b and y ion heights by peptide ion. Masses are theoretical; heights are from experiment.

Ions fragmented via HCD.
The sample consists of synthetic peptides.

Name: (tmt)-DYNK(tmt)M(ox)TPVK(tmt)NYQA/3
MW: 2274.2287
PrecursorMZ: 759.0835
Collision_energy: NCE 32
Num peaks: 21
218.1135 43 y(2)
345.1971 440 b(1)
381.1768 32 y(3)
490.2843 376 b(4)++
508.2605 118 b(2)
524.8030 118 y(7)++
563.8020 215 b(5)++
614.3258 419 b(6)++
622.3034 107 b(3)
712.3864 107 b(8)++
827.4736 54 y(10)++
852.4777 376 y(5)
884.4950 54 y(11)++
891.0154 54 b(9)++
948.0368 54 b(10)++
951.5461 97 y(6)
966.0267 129 y(12)++
979.5613 75 b(4)
1029.5685 548 b(11)++
1048.5989 999 y(7)
1149.6465 183 y(8)

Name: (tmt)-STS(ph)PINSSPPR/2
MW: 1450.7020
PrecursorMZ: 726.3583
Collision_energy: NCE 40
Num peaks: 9
175.1190 999 y(1)
272.1717 290 y(2)
317.2022 390 b(1)
369.2245 609 y(3)
418.2499 200 b(2)
456.2565 180 y(4)
543.2885 240 y(5)
657.3315 210 y(6)
867.4683 839 y(8)

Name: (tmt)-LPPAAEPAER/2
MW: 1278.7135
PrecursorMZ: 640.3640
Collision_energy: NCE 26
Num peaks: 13
175.1190 110 y(1)
343.2543 829 b(1)
420.7141 30 y(8)++
440.3070 30 b(2)
469.2405 509 y(9)++
472.2514 200 y(4)
672.3311 10 y(6)
679.4340 20 b(5)
743.3682 20 y(7)
808.4766 180 b(6)
840.4210 70 y(8)
937.4738 999 y(9)
1105.6091 70 b(9)

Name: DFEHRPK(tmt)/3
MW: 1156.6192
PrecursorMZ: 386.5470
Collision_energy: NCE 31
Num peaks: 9
237.1679 40 y(2)++
263.1026 80 b(2)
315.2184 130 y(3)++
343.1562 20 b(5)++
376.2757 100 y(1)
383.7479 999 y(4)++
448.2692 949 y(5)++
473.3285 340 y(2)
521.8034 80 y(6)++

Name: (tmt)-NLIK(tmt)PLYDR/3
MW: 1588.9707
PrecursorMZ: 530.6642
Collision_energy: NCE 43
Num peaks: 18
175.1190 999 y(1)
290.1459 50 y(2)
344.2131 390 b(1)
453.2092 50 y(3)
457.2972 440 b(2)
464.3232 599 b(4)++
510.8056 60 y(6)++
512.8496 40 b(5)++
566.2933 30 y(4)
567.3477 50 y(7)++
569.3916 170 b(6)++
570.3813 260 b(3)
623.8896 70 y(8)++
650.9233 20 b(7)++
663.3461 300 y(5)
708.4368 120 b(8)++
1020.6039 30 y(6)
1133.6880 10 y(7)

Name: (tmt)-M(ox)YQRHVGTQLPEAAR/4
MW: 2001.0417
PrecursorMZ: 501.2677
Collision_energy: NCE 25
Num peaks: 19
175.1190 20 y(1)
272.1479 519 y(5)++
317.1932 80 y(3)
328.6899 30 y(6)++
373.1973 20 b(7)+++
406.8799 40 b(8)+++
446.2358 100 y(4)
449.5661 370 b(9)+++
481.2474 40 b(5)++
487.2608 110 b(10)+++
488.2673 20 y(13)+++
530.7816 20 b(6)++
543.2885 999 y(5)
559.2924 20 b(7)++
609.8162 90 b(8)++
656.3726 60 y(6)
673.8455 739 b(9)++
730.3875 240 b(10)++
731.8973 40 y(13)++

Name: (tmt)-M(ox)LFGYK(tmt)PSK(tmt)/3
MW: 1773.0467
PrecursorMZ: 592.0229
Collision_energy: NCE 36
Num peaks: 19
280.6839 20 y(3)++
376.2757 140 y(1)
377.2056 120 b(1)
459.3128 150 y(4)++
490.2897 50 b(2)
540.8445 110 y(5)++
560.3605 999 y(3)
569.3552 290 y(6)++
607.8540 140 b(6)++
637.3581 30 b(3)
642.8895 370 y(7)++
656.3804 10 b(7)++
694.3796 20 b(4)
699.4315 450 y(8)++
857.4429 30 b(5)
917.6184 40 y(4)
1080.6818 10 y(5)
1137.7032 50 y(6)
1284.7716 20 y(7)

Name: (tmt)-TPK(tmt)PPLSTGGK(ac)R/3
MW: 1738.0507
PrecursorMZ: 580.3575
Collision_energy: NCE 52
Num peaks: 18
175.1190 879 y(1)
331.2179 999 b(1)
345.2245 70 y(2)
393.2679 579 b(3)++
402.2459 70 y(3)
429.2456 20 y(8)++
441.7943 80 b(4)++
459.2674 210 y(4)
477.7720 60 y(9)++
546.8627 50 b(6)++
560.3151 130 y(5)
590.3787 40 b(7)++
647.3471 340 y(6)
704.9273 20 y(11)++
760.4312 150 y(7)
785.5286 30 b(3)
857.4839 280 y(8)
954.5367 529 y(9)